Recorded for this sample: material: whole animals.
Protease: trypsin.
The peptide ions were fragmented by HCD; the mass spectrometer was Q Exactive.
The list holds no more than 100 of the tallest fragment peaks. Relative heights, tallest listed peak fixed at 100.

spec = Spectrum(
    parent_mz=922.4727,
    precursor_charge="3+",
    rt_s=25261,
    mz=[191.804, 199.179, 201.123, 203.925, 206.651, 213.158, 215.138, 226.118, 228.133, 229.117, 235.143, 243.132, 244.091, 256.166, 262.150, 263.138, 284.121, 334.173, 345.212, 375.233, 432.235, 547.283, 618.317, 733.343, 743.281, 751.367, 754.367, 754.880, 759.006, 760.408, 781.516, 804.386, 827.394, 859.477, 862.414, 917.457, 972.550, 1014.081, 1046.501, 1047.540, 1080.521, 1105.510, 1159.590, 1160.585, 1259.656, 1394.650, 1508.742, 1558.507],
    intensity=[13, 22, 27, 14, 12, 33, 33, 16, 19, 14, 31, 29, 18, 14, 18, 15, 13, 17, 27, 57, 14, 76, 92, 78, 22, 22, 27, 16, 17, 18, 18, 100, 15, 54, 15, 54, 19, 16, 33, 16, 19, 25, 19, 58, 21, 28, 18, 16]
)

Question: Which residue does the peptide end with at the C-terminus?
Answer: The residue is arginine (R).

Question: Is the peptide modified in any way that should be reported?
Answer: No, there is none to report.

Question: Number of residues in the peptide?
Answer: It has 25 residues.

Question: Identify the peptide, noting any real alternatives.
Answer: YVASFIENNELNIVLELADAGDLSR
How sure: 0.99

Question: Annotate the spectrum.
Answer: 262.15 y2+; 375.23 y3+; 547.28 y5+; 618.32 y6+; 733.34 y7+; 804.39 y8+; 917.46 y9+; 1046.50 y10+; 1159.59 y11+; 263.14 b2+; 334.17 b3+; 1394.65 b12+; 235.14 a2+; 201.12 int(LS); 213.16 int(IV); 215.14 int(IE-CO); 228.13 int(LN); 229.12 int(DL); 243.13 int(IE); 244.09 int(EN)

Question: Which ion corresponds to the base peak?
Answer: mz=804.386; ion=y8+; description=the last 8 residues (ADAGDLSR), charge 1+